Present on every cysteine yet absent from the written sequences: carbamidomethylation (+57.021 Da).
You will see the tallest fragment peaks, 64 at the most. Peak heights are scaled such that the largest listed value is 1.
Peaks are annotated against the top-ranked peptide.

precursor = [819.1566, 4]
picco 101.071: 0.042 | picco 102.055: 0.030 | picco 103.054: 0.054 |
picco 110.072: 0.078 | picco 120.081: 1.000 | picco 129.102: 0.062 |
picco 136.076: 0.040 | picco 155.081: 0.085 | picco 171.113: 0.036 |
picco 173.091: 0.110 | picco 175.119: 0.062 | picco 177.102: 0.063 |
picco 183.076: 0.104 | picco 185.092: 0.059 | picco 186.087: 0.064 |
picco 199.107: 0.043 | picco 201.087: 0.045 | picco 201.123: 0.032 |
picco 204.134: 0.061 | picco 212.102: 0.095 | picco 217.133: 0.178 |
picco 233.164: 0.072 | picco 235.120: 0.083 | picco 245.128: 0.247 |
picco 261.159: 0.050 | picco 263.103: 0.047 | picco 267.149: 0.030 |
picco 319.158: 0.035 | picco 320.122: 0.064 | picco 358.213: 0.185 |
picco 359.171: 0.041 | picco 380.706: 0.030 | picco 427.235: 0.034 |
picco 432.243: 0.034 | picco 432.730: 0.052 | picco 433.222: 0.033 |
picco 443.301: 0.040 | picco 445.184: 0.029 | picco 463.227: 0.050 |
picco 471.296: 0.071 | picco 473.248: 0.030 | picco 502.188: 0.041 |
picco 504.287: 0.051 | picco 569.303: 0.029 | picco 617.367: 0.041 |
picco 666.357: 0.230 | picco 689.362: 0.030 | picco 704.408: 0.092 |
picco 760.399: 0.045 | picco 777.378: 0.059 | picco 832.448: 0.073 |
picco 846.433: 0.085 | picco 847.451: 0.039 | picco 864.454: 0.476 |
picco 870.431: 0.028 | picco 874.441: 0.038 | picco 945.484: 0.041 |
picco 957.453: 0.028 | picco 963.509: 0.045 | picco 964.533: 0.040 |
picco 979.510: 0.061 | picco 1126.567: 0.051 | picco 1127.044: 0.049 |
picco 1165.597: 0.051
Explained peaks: 204.134 = y2; 319.158 = y3; 432.243 = y4; 569.303 = y5; 666.357 = y6; 864.454 = y8; 432.730 = y8^2+; 963.509 = y9; 245.128 = b2; 358.213 = b3; 471.296 = b4; 689.362 = b6; 760.399 = b7; 874.441 = b8; 945.484 = b9; 129.102 = y1-18; 846.433 = y8-18; 217.133 = a2; 443.301 = a4; 155.081 = internal GP; 171.113 = internal PT-28; 186.087 = internal AN; 199.107 = internal PT; 201.123 = internal LS; 233.164 = internal FL-28; 235.120 = internal PH; 261.159 = internal FL; 463.227 = internal PHLD; 101.071 = imm Q; 110.072 = imm H; 120.081 = imm F
Rank 1: PFLLSMANAGPDTNGSQFFITTVPTPHLDGK
Estimated confidence: 0.90
Other candidates: none
Modifications: none; Share of listed intensity explained: 68%; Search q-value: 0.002; Measured neutral mass: 3272.597 Da

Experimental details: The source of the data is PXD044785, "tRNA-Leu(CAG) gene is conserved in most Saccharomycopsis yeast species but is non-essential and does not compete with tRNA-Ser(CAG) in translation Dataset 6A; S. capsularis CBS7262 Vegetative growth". Material from Saccharomycopsis capsularis was analysed. Sample conditions: strain: CBS7262; material: cells; time: vegetative growth, 3 days; medium: YPD agar. The protease used was trypsin. The measurements used Q Exactive as the mass spectrometer and HCD for fragmentation.